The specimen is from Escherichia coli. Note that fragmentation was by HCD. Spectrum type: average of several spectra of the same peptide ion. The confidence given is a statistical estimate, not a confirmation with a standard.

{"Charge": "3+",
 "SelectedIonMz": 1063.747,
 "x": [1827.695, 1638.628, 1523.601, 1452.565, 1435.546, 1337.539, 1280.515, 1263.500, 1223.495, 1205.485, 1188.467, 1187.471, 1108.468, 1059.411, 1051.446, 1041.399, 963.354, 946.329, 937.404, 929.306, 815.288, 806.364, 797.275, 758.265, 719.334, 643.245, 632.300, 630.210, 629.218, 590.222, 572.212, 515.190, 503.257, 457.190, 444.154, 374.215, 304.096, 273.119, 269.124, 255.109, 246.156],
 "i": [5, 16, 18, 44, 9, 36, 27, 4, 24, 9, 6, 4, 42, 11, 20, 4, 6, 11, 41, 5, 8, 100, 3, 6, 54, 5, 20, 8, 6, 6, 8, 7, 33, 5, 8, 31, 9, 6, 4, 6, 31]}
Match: NASN[+0.9840]DGSEGMLGAGTGMDAN[+0.9840]GGN[+0.9840]GNMSSEEQAR
Confidence: 0.90
Next best: N[+0.9840]ASNDGSEGMLGAGTGMDAN[+0.9840]GGN[+0.9840]GNMSSEEQAR [0.10]
PTMs: deamidation on N4, deamidation on N20 and deamidation on N23
Chemical formula: C119H189N39O58S3
Explained intensity: 88%
Taxon: Escherichia coli
Order not shown by the fragments: N1-S3, N4-M17, A32-R33
Peak labels (best match): y2 246.156; b3-H2O 255.109; b3 273.119; int. GMD 304.096; y3 374.215; y4 503.257; b7-H2O 629.218; y5 632.300; y6 719.334; b8-H2O 758.265; y7 806.364; b9-H2O 815.288; y8 937.404; b10-H2O 946.329; y9 1051.446; b11-H2O 1059.411; y10 1108.468; b13-H2O 1187.471; b13-H2O M+1 1188.467; y11 1223.495; y12-NH3 1263.500; y12 1280.515; y13 1337.539; y14-NH3 1435.546; y14 1452.565; y15 1523.601; y16 1638.628